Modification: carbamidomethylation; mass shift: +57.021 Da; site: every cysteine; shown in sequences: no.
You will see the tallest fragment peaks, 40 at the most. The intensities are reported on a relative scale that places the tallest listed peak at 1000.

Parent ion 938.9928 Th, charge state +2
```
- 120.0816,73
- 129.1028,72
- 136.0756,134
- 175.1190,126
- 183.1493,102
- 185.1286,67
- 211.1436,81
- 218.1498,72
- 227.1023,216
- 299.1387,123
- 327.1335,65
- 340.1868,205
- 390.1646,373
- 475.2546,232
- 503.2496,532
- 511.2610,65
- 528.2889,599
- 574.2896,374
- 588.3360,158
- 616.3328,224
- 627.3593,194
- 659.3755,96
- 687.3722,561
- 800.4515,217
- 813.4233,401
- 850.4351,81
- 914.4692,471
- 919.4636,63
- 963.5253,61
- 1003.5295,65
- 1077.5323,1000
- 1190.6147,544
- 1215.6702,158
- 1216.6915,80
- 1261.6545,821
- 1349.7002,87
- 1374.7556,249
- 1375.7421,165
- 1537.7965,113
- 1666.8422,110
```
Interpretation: IPEYIAIYTGEVPQQR
Confidence in the match: 99%
PTMs: none | Calculated monoisotopic mass: 1875.9731 Da | Mass error: -1.1 ppm | Intensity explained: 87% | Bonds covered: 11 of 15 | Precursor neutral mass: 1875.971 Da | Order not fixed by the main ion series: I1-P2, G10-E11, P13-Q15
Assigned peaks: imm. Y = 136.08; y1 = 175.12; a2 = 183.15; internal-IA = 185.13; b2 = 211.14; internal-PE = 227.10; b3 = 340.19; internal-PEY = 390.16; a4 = 475.25; b4 = 503.25; y4-NH3 = 511.26; y4 = 528.29; internal-PEYIA = 574.29; a5 = 588.34; b5 = 616.33; y5 = 627.36; a6 = 659.38; b6 = 687.37; b7 = 800.45; y7 = 813.42; y8 = 914.47; b8 = 963.53; y9 = 1077.53; y10 = 1190.61; y11 = 1261.65; b12 = 1349.70; y13 = 1537.80; y14 = 1666.84

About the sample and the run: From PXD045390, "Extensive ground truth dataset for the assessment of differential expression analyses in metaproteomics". Proteins were cut into peptides with trypsin. Instrument: Orbitrap Exploris 480, HCD.